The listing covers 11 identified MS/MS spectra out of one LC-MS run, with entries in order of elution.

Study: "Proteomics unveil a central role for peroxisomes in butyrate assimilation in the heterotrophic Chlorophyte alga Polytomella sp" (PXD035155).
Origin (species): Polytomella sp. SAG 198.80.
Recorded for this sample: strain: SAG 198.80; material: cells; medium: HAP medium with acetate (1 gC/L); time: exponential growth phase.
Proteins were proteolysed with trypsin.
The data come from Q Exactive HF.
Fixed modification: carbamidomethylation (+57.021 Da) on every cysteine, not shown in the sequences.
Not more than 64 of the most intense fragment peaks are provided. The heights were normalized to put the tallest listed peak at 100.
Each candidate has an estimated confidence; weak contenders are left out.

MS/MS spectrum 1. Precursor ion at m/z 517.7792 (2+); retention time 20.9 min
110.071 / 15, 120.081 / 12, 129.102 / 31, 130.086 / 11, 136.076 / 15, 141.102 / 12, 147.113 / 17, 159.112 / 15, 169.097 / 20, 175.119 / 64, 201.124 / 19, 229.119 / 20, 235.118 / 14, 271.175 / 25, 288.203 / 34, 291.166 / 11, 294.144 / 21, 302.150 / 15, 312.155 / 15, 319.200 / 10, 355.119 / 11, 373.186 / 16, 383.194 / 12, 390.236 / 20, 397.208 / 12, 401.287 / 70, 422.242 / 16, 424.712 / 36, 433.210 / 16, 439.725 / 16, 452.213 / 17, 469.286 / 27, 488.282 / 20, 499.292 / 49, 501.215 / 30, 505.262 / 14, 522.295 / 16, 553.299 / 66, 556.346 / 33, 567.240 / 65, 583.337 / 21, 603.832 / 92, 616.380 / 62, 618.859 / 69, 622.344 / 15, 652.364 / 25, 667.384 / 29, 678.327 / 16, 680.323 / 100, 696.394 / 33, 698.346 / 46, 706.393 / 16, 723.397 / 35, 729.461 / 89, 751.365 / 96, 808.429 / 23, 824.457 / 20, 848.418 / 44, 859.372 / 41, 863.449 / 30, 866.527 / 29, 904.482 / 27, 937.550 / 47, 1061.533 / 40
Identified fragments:
- y(1)-H2O, 129.10
- y(1)-NH3, 130.09
- imm Y, 136.08
- y(1), 147.11
- b(3)-H2O, 294.14
- b(3), 312.16
- y(3), 319.20
- b(4), 383.19
- y(4), 390.24
- y(5), 553.30
- y(6), 652.36
- b(7)-H2O, 698.35
- y(7), 723.40
Candidate: [-17.0265]-QTVAVYAATK
Estimated confidence: 90%
Modified residues: cyclisation to pyroglutamate on the N-terminus
Molecular formula: C47H75N11O15
Neutral mass: 1033.544 Da

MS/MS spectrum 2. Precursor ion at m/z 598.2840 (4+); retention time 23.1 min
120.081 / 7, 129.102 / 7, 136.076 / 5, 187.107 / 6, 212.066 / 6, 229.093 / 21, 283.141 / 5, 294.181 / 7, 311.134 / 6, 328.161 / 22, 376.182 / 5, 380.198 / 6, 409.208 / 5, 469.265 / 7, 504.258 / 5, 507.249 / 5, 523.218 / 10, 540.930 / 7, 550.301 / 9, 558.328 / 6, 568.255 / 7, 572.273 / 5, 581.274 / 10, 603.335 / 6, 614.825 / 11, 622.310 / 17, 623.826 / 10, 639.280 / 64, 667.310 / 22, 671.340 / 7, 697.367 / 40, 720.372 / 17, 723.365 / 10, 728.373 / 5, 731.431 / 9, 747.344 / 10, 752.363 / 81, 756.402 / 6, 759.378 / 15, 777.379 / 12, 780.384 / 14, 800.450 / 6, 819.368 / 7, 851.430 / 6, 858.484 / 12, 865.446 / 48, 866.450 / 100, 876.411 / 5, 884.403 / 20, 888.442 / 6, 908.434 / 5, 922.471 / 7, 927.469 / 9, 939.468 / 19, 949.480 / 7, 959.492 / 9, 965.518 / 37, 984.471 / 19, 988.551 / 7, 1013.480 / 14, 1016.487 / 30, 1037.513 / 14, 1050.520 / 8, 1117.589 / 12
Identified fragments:
- imm F, 120.08
- y(1)-H2O, 129.10
- imm Y, 136.08
- y(4), 504.26
- y(9)-H2O(2+), 550.30
- y(5), 603.34
- y(10)-H2O(2+), 614.83
- y(10)(2+), 623.83
- y(11)(2+), 697.37
- y(6), 731.43
- y(12)(2+), 777.38
- b(7)-H2O, 819.37
- y(14)-NH3(2+), 876.41
- y(8), 988.55
- y(9), 1117.59
Candidate: VPFYDQSCFEEEKKVEVEK
Estimated confidence: 90%
Modified residues: only the fixed ones
Molecular formula: C107H160N24O36S
Neutral mass: 2389.107 Da

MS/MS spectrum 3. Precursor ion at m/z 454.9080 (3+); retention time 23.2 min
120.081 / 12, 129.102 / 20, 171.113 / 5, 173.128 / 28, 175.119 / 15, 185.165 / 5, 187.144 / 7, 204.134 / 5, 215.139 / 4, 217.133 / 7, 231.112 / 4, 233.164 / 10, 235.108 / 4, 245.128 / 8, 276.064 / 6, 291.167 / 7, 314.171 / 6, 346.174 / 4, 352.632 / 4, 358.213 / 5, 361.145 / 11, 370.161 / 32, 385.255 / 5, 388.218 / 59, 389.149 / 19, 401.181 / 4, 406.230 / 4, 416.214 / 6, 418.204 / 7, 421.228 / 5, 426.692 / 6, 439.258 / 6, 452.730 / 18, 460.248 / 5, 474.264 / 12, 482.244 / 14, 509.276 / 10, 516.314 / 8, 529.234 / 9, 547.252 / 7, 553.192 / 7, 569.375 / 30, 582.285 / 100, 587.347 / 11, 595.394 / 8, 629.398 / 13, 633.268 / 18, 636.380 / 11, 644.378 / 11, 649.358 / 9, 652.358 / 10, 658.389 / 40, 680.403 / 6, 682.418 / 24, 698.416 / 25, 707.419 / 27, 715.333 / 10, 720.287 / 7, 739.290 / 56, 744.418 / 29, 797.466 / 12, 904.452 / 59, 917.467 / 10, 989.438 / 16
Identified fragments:
- imm F, 120.08
- y(1)-H2O, 129.10
- a(2), 171.11
- y(2), 204.13
- y(3), 291.17
- b(3), 346.17
- internal PFL, 358.21
- y(4), 388.22
- internal LCD, 389.15
- y(8)(2+), 452.73
- y(9)(2+), 509.28
- y(5), 516.31
- y(6), 629.40
- internal PFLCD, 633.27
- y(7), 744.42
- y(8), 904.45
Candidate: TPFLCDLKPSGK
Estimated confidence: 99%
Modified residues: only the fixed ones
Molecular formula: C61H99N15O18S
Neutral mass: 1361.702 Da

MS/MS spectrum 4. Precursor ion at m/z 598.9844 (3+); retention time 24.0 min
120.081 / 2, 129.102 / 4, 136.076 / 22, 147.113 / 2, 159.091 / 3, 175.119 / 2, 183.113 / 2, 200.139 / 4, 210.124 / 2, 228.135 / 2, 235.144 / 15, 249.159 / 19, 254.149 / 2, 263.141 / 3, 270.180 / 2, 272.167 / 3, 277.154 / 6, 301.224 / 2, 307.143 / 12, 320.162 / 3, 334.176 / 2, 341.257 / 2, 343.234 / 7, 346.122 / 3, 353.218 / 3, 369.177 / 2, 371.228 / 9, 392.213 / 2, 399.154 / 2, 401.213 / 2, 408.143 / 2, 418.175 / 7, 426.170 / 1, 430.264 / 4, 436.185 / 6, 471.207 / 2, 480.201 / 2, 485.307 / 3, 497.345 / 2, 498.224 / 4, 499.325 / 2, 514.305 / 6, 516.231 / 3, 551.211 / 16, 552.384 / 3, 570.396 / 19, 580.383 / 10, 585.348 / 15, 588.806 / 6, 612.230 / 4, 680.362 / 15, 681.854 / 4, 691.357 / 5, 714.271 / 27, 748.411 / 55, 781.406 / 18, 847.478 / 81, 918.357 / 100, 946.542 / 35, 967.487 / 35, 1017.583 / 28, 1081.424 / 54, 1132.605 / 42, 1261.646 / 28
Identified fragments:
- imm Y, 136.08
- y(1), 175.12
- a(2), 235.14
- b(2), 263.14
- internal VGL, 270.18
- y(2), 272.17
- b(3), 320.16
- internal TED, 346.12
- internal VGLT, 371.23
- y(4), 514.31
- y(5), 585.35
- y(12)(2+), 681.85
- y(6), 748.41
- y(7), 847.48
- y(8), 946.54
- y(9), 1017.58
- y(10), 1132.61
- y(11), 1261.65
Candidate: YVGLTEDAVVYANKPR
Estimated confidence: 99%
Modified residues: none
Molecular formula: C81H127N21O25
Neutral mass: 1793.931 Da
Probable second peptide in the scan: IYGFYDECK, 2+, precursor 597.76. Ions: y(1) 147.11, b(2) 277.15, y(2) 307.14, b(3) 334.18, y(3) 436.19, y(4) 551.21, y(5) 714.27, y(8) 1081.42

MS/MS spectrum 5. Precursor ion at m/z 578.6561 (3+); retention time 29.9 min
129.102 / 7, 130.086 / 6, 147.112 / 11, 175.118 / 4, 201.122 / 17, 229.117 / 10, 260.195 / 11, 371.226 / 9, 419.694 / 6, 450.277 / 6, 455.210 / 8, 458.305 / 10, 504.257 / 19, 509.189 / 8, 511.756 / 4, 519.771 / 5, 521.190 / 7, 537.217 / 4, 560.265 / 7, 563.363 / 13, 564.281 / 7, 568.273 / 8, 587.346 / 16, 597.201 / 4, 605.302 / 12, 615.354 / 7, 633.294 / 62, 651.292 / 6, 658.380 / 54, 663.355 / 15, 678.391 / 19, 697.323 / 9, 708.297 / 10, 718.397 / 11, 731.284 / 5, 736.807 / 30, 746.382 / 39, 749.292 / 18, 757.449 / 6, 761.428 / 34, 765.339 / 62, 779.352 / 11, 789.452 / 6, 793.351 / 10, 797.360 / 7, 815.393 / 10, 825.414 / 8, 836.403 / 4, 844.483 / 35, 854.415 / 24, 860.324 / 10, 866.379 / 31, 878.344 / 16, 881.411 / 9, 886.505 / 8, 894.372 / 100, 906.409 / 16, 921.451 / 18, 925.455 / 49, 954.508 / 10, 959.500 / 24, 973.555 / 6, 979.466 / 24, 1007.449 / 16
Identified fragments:
- y(1), 175.12
- y(4), 458.31
- b(5)-NH3, 504.26
- y(5), 587.35
- y(6), 658.38
- b(7), 663.36
- y(7), 757.45
- y(8), 844.48
- b(10)-H2O, 959.50
Candidate: VVGQHAAVQSVAEAVLR
Estimated confidence: 90%
Modified residues: none
Molecular formula: C75H128N24O23
Neutral mass: 1732.946 Da

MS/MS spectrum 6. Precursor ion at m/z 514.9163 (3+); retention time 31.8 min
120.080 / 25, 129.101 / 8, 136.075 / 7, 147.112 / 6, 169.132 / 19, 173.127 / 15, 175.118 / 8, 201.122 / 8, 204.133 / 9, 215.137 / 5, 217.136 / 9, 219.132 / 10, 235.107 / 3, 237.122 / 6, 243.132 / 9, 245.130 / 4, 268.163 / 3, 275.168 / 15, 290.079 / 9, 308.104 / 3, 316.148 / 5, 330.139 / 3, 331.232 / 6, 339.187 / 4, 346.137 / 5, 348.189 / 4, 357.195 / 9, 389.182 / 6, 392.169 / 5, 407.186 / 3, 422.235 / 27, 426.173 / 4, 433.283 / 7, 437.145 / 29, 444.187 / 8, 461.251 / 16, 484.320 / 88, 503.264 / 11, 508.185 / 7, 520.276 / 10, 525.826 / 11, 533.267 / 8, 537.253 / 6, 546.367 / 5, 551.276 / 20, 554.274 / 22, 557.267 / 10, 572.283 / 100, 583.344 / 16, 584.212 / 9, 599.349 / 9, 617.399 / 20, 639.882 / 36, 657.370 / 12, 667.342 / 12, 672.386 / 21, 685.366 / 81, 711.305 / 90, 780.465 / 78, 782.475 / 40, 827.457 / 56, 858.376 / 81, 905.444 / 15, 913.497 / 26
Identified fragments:
- imm F, 120.08
- y(1)-H2O, 129.10
- y(1), 147.11
- y(2), 204.13
- y(3), 275.17
- internal CE, 290.08
- internal FC, 308.10
- b(3)-H2O, 339.19
- b(3), 357.20
- y(4), 422.24
- internal FCE, 437.15
- internal PMSQ, 444.19
- internal CEFA, 508.19
- y(5)-H2O, 533.27
- y(5), 551.28
- b(5)-H2O, 554.27
- b(5), 572.28
- internal FCEF, 584.21
- a(6), 657.37
- b(6), 685.37
- y(6), 711.31
- y(7), 858.38
Candidate: KPMSQIFCEFAGK
Estimated confidence: 99%
Modified residues: only the fixed ones
Molecular formula: C69H107N17O19S2
Neutral mass: 1541.727 Da

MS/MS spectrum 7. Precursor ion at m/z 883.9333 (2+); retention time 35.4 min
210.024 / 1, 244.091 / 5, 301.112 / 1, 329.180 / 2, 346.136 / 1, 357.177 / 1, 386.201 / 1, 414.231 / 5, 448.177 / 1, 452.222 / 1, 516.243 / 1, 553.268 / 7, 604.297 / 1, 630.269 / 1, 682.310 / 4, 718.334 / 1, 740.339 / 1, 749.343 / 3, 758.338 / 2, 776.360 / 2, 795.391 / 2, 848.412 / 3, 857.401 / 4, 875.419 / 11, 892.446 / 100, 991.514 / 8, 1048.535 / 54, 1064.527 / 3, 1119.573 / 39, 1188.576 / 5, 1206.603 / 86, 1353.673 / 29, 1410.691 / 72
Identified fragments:
- b(3), 244.09
- a(4), 329.18
- b(4), 357.18
- y(3), 452.22
- y(4), 553.27
- internal PLETY, 604.30
- y(5), 682.31
- internal PLETYN, 718.33
- b(9)-H2O, 758.34
- y(6), 795.39
- y(16)(2+), 848.41
- b(10)-H2O, 857.40
- b(10), 875.42
- y(7), 892.45
- y(8), 991.51
- y(9), 1048.54
- y(10), 1119.57
- y(11), 1206.60
- y(12), 1353.67
- y(13), 1410.69
Candidate: AGDIGFSAGVPLETYNR
Estimated confidence: 99%
Modified residues: none
Molecular formula: C78H119N21O26
Neutral mass: 1765.852 Da

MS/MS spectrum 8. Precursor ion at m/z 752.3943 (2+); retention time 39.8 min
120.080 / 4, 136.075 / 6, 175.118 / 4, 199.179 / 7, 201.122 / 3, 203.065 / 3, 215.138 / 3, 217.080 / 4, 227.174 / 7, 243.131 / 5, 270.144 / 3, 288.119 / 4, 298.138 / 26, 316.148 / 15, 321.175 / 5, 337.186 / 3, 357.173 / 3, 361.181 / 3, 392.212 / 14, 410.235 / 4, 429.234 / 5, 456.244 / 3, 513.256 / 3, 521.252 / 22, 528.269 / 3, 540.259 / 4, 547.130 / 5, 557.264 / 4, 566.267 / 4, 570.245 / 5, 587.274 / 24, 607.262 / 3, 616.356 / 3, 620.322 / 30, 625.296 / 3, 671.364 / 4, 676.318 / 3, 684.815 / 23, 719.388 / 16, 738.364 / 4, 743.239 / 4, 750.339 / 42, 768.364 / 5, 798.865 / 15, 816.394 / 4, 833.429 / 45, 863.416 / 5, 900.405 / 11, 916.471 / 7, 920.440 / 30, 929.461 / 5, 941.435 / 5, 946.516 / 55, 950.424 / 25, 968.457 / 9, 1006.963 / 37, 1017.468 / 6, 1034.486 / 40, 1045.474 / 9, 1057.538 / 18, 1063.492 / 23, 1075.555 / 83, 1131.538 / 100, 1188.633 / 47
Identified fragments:
- internal LL-CO, 199.18
- internal SL, 201.12
- b(2), 203.07
- internal LE-CO, 215.14
- internal LL, 227.17
- internal LE, 243.13
- internal EAS, 288.12
- b(3)-H2O, 298.14
- b(3), 316.15
- y(3), 321.18
- internal ELN, 357.17
- y(4), 392.21
- b(4), 429.23
- internal ELNV, 456.24
- y(5), 521.25
- b(5)-H2O, 540.26
- y(6), 620.32
- y(7), 719.39
- b(7)-NH3, 768.36
- y(8), 833.43
- y(9), 946.52
- y(10)-H2O, 1057.54
- y(10), 1075.56
- y(11), 1188.63
Candidate: DSLLELNVVEASSK
Estimated confidence: 99%
Modified residues: none
Molecular formula: C64H110N16O25
Neutral mass: 1502.774 Da

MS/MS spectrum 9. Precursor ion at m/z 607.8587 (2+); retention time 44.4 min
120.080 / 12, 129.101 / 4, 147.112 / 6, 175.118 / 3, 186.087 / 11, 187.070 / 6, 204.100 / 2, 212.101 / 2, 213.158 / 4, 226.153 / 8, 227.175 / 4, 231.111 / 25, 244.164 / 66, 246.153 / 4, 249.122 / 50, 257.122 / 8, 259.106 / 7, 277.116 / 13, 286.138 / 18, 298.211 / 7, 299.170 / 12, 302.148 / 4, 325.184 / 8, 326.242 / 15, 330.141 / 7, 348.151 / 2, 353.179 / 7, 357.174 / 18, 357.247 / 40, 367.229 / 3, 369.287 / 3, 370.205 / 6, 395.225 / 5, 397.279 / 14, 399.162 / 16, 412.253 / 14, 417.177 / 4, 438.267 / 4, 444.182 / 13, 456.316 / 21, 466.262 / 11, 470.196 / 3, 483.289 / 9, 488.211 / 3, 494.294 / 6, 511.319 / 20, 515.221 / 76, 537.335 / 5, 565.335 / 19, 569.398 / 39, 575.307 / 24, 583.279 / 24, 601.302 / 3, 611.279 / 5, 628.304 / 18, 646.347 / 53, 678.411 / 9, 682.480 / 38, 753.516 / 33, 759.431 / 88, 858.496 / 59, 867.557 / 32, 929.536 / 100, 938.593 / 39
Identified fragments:
- imm F, 120.08
- y(1)-H2O, 129.10
- y(1), 147.11
- internal AN, 186.09
- internal LV, 213.16
- y(2)-H2O, 226.15
- internal LL, 227.18
- y(2), 244.16
- a(2), 249.12
- internal ANA, 257.12
- b(2)-H2O, 259.11
- b(2), 277.12
- internal ALL, 298.21
- internal NAL, 299.17
- internal LLV, 326.24
- b(3)-H2O, 330.14
- b(3), 348.15
- y(3), 357.25
- internal ANAL, 370.21
- internal ALLV, 397.28
- internal NALL, 412.25
- b(4)-H2O, 444.18
- y(4), 456.32
- b(5)-H2O, 515.22
- y(5), 569.40
- b(6)-H2O, 628.30
- y(6), 682.48
- y(7), 753.52
- y(8), 867.56
- y(9), 938.59
Candidate: EFANALLVLPK
Estimated confidence: 99%
Modified residues: none
Molecular formula: C58H95N13O15
Neutral mass: 1213.703 Da

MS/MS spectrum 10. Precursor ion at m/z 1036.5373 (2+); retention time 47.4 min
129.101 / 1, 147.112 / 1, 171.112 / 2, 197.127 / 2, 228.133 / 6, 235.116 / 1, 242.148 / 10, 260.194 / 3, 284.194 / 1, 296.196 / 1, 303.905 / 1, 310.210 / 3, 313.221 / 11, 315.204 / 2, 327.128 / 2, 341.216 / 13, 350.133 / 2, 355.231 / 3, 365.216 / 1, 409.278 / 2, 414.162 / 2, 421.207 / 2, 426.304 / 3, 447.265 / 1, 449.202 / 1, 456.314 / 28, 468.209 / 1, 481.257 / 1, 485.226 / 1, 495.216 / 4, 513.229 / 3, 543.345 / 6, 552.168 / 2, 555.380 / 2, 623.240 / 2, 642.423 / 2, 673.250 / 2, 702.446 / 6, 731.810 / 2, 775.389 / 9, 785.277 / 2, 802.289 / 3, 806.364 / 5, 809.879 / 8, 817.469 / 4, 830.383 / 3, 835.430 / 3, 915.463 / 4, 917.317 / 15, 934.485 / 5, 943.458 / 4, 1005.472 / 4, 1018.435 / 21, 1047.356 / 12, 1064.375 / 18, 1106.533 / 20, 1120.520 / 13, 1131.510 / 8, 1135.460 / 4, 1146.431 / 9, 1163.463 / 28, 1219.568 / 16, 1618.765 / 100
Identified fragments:
- y(1)-H2O, 129.10
- y(1), 147.11
- b(2), 171.11
- internal VP, 197.13
- internal GAV, 228.13
- b(3), 242.15
- y(2), 260.19
- internal AVL, 284.19
- internal VPV, 296.20
- internal VLP, 310.21
- a(4), 313.22
- internal PDN, 327.13
- b(4), 341.22
- internal VPVI, 409.28
- y(4), 456.31
- internal PDNSV, 513.23
- internal CEDF, 552.17
- y(5), 555.38
- internal PDNSVC, 673.25
- y(6), 702.45
- y(14)(2+), 809.88
- y(7), 817.47
- y(9), 1106.53
- y(14), 1618.77
Candidate: IGAVLPDNSVCEDFVPVIK
Estimated confidence: 99%
Modified residues: only the fixed ones
Molecular formula: C93H150N22O29S
Neutral mass: 2071.060 Da

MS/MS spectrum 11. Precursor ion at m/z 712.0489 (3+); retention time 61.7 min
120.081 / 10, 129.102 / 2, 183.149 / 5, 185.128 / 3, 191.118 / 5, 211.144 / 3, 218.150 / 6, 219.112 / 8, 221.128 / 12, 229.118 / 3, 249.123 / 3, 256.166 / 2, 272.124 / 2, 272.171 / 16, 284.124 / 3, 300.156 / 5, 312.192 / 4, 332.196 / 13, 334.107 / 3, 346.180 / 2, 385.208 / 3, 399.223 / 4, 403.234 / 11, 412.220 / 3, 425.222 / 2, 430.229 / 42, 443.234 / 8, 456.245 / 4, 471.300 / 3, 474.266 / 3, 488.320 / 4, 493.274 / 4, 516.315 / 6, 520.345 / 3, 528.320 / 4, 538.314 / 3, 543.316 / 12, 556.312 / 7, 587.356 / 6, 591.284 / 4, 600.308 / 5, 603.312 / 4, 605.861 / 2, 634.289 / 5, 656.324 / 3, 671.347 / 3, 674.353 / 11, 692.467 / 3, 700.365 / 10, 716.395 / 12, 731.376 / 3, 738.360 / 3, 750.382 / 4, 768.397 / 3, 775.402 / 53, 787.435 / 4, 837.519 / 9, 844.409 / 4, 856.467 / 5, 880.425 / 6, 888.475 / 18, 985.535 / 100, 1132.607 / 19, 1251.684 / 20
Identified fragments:
- imm F, 120.08
- y(1)-H2O, 129.10
- internal PI-CO, 183.15
- internal LA, 185.13
- a(2), 191.12
- internal PI, 211.14
- y(2), 218.15
- b(2), 219.11
- internal ALA, 256.17
- internal AEA, 272.12
- internal PDA, 284.12
- internal PIT, 312.19
- b(3), 332.20
- internal ITM, 346.18
- internal ALAE, 385.21
- b(4), 403.23
- y(4)-H2O, 412.22
- y(4), 430.23
- internal PITM, 443.23
- a(5), 488.32
- y(9)(2+), 493.27
- b(5), 516.32
- y(5), 543.32
- internal PITML, 556.31
- b(6), 587.36
- y(6), 674.35
- b(7), 716.40
- y(7), 775.40
- b(8), 787.44
- y(8), 888.48
- y(9), 985.54
- y(10), 1132.61
Candidate: AFLALAEASQFPITMLPDAK
Estimated confidence: 99%
Modified residues: none
Molecular formula: C99H156N22O28S
Neutral mass: 2133.125 Da
Probable second peptide in the scan: DLAVIAINSADTAAAFGFDPR, 3+, precursor 712.36. Ions: b(2) 229.12, y(2) 272.17, b(3) 300.16, b(4) 399.22, y(5) 591.28, y(6) 738.36, y(8) 880.43